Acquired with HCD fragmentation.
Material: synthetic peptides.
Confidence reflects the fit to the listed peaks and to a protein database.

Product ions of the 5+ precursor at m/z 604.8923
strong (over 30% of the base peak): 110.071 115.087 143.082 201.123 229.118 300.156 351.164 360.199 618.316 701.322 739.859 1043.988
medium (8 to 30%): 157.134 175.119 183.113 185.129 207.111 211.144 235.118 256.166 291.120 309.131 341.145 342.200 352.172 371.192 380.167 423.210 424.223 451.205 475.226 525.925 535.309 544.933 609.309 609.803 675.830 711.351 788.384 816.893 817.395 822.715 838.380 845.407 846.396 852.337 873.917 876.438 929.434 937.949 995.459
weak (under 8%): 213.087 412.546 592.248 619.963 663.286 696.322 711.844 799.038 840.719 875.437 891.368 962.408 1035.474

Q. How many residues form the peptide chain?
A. 30 residues in total.

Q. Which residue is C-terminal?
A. R (arginine).

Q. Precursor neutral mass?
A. In daltons, 3019.425, from (m/z − 1.00728) × 5.

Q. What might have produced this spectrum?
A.
#1 AALDLAAGNHPDQGGGPGADQRLHPEDQGR	0.99

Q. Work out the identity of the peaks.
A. 110.071 [immonium H] | 115.087 [a2+] | 143.082 [b2+] | 157.134 [internal AL-CO] | 175.119 [y1+] | 185.129 [internal AL] | 201.123 [internal LD-CO] | 213.087 [internal PD] | 229.118 [internal LD] | 235.118 [internal HP] | 256.166 [b3+] | 300.156 [internal ALD] | 309.131 [internal GNH] | 341.145 [internal PDQ] | 342.200 [internal LDL] | 351.164 [y6++] | 360.199 [y3+] | 371.192 [b4+] | 380.167 [internal AGNH] | 412.546 [y10+++] | 475.226 [y4+] | 525.925 [y14+++] | 535.309 [internal QRLH] | 544.933 [y15+++] | 609.309 [y10-H2O++] | 609.803 [y10-NH3++] | 618.316 [y10++] | 675.830 [y11++] | 696.322 [y20+++] | 701.322 [y6+] | 711.351 [y12++] | 739.859 [y13++] | 788.384 [y14++] | 799.038 [y23+++] | 816.893 [y15++] | 817.395 [y15++ 13C] | 822.715 [y24+++] | 838.380 [y7+] | 845.407 [y16++] | 846.396 [y25+++] | 873.917 [y17++] | 929.434 [y18-NH3++] | 937.949 [y18++] | 995.459 [y19++] | 1043.988 [y20++]

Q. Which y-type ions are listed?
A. y1, y3, y4, y6, y7, y10, y11, y12, y13, y14, y15, y16, y17, y18, y19, y20, y23, y24 and y25.

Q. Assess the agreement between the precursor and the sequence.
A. The calculated m/z is 604.8922, so the error is +0.2 ppm.

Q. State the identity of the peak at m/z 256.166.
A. The signal at m/z 256.166 is annotated b3+: the first 3 residues (AAL), charge 1+.